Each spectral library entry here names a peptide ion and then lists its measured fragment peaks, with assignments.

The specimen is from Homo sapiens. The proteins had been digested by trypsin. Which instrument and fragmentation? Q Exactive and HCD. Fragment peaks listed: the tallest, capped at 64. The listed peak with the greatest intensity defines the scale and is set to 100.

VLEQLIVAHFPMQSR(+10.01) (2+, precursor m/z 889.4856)
101.071 10 imm Q
129.066 9
129.102 17
130.086 7
147.076 8
147.113 13
185.127 9 y1
185.164 39 a2
213.159 48 b2
214.154 8 int. QL-CO
216.134 9
234.144 32
240.097 18 int. EQ-H2O
242.150 14 int. QL
243.133 9 int. LE
258.108 28 int. EQ
272.159 6 y2
308.171 6 int. VAH
326.243 7 int. LIV
342.201 20 b3
353.180 13 int. LEQ-H2O
355.233 8 int. QLI
359.227 10
371.192 40 int. LEQ
390.234 11
399.186 6
437.274 8
466.264 6
470.261 32 b4
484.275 21 int. LEQL
538.321 10
555.351 15 a5
565.340 7
566.321 6 b5-NH3
583.343 38 b5
597.362 7
598.309 7
603.826 7
610.287 9
627.307 6
628.309 79 y5
696.425 13 b6
710.374 8 y12-NH3++
774.398 7 y13-H2O++
775.377 53 y6
783.406 6 y13++
783.908 7 y13++ 13C
912.436 76 y7
982.462 7
983.473 85 y8
988.381 9
1003.583 6 b9
1081.534 6
1082.542 100 y9
1101.465 8
1150.648 6 b10
1195.623 61 y10
1308.711 25 y11
1436.767 8 y12
1445.645 12
1516.713 7
1517.697 6
1544.679 6
1566.781 6
ID confidence: high